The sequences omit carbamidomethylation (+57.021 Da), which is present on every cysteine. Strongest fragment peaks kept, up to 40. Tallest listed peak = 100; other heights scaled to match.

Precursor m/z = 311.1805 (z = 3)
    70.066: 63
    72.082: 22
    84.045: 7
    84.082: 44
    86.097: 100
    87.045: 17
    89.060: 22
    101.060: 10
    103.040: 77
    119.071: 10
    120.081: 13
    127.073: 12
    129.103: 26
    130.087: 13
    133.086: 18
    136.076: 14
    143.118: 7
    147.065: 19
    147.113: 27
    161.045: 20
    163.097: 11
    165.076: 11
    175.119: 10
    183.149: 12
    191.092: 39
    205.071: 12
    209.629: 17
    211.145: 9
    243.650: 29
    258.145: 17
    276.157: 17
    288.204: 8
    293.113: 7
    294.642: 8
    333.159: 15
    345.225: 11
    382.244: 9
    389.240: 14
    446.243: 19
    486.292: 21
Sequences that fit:
#1 KM[Oxidation]GLPIEK, 0.99
PTMs: oxidation on M2; Mass error: -1.3 ppm; Share of listed intensity explained: 50%; Bonds covered: 5 of 7; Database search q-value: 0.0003; Protein: Threonine synthase (THR4, P16120); Protein positions: 290-297; Order not shown by the fragments: K1-G3
Fragment matches:
70.066,imm(P)
84.045,imm(E-H2O)
84.082,imm(K-NH3)
86.097,imm(L/I)
129.103,y1-H2O
130.087,y1-NH3
147.113,y1
243.650,y4++
258.145,y2-H2O
276.157,y2
333.159,b3
382.244,b4-CH4SO
389.240,y3
446.243,b4
486.292,y4

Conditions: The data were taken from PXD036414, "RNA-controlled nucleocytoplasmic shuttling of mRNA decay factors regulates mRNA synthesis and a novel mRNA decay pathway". Species of origin: Saccharomyces cerevisiae. Sample conditions: treatment: anti-FLAG pull-down (bait Xrn1-FLAG); extract: SDS-PAGE in-gel tryptic digest. Protease: trypsin. Tandem mass spectra were obtained on Q Exactive by means of HCD fragmentation.